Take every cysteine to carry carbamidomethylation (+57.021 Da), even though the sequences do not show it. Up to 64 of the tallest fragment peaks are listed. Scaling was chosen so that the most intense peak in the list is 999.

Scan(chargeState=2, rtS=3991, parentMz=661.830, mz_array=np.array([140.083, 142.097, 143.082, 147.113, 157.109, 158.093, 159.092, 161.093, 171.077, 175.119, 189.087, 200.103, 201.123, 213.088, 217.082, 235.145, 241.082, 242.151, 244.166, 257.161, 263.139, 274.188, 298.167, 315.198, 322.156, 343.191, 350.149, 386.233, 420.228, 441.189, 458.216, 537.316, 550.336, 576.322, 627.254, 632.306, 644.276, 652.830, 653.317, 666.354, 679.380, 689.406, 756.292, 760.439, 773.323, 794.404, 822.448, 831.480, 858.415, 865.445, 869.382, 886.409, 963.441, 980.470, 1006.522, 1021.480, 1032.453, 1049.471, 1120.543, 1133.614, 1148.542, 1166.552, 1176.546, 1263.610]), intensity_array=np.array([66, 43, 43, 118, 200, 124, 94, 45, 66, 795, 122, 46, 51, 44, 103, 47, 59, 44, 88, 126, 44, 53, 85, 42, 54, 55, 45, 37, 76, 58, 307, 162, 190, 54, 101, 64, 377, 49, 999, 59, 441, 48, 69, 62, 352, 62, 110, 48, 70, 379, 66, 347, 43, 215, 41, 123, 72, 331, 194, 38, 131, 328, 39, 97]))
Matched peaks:
ion	m/z
y(1)	175.119
y(2)	274.188
y(4)	550.336
y(5)	679.380
y(6)	794.404
y(7)	865.445
y(8)	980.470
y(9)	1166.552
b(2)	343.191
b(3)	458.216
b(5)	644.276
b(6)	773.323
b(7)	886.409
b(8)	1049.471
b(9)	1148.542
y(1)-18	157.109
y(1)-17	158.093
y(2)-17	257.161
y(3)-17	420.228
y(8)-17	963.441
b(3)-17	441.189
b(5)-17	627.254
b(6)-17	756.292
b(7)-17	869.382
b(8)-17	1032.453
a(7)	858.415
a(8)	1021.480
a(9)	1120.543
precursor-18^2	652.830
precursor-17^2	653.317
internal YV-28	235.145
internal YV	263.139
W immonium	159.092
Top candidate: RWDADELYVR [almost certain, 99%]
Mods: none | Chemical formula: C59H87N17O18 | Calculated mass: 1321.6415 Da | Backbone bonds with an ion: 9 of 9 | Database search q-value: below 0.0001 | Observed mass: 1321.645 Da | Order not fixed by the main ion series: none

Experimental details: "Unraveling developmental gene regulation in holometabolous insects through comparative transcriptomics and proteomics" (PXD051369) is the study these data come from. The sample was obtained from Bombyx mori. Sample conditions: material: whole animal; time: pupa, day 3 post-pupation; stage: pupa. Digestion was done with trypsin. Run on Orbitrap Exploris 480, fragmented with HCD.